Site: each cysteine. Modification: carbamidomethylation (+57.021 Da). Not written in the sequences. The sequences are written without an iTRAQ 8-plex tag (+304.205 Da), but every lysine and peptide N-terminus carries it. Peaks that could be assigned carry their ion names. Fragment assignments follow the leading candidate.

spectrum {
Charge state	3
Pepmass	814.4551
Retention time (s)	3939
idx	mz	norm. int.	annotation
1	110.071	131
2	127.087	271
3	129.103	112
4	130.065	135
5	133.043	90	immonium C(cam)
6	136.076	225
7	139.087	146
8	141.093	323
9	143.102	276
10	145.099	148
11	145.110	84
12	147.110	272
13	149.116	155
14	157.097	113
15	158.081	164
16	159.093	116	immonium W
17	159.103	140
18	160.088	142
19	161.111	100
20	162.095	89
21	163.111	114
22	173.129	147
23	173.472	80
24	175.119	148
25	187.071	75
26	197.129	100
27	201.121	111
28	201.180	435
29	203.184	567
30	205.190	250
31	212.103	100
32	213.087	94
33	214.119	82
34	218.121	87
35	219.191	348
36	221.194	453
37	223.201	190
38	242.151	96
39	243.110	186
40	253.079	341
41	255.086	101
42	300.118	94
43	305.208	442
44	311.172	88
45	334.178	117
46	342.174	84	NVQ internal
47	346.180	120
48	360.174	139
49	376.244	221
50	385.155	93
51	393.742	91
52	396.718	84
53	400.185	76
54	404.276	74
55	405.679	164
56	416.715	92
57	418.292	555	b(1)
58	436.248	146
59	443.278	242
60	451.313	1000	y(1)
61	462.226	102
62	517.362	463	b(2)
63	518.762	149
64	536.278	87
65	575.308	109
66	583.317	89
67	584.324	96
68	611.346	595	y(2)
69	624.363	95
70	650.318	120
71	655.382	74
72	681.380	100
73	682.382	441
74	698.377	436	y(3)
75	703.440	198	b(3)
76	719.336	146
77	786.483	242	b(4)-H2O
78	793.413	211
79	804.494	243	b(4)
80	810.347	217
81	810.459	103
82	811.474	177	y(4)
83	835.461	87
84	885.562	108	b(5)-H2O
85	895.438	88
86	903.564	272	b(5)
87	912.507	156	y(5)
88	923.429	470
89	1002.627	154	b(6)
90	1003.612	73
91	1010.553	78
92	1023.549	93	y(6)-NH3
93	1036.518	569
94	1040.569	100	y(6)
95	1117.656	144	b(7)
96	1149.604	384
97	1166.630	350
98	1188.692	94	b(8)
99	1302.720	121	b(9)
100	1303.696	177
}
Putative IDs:
1. LVWTVVDANVQTLSCK, 99%
Modifications: only the fixed ones
Molecular formula: C95[13C]14H181N27[15N]2O31S
Share of listed intensity explained: 28%
Bond coverage: 15 of 15
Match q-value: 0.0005
Residues the ladder does not order: none

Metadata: organism=Sus scrofa domesticus. Recorded for this sample: run type: fraction series; strain: Duroc x Landrace x Large White crossbred; material: longissimus dorsi skeletal muscle; multiplexed diets: control (1.31% lysine), lysine deficiency (0.83% lysine), lysine rescue, pooled reference; fraction: 10. Cleaved with trypsin. Acquisition details: instrument Orbitrap Fusion, fragmentation HCD.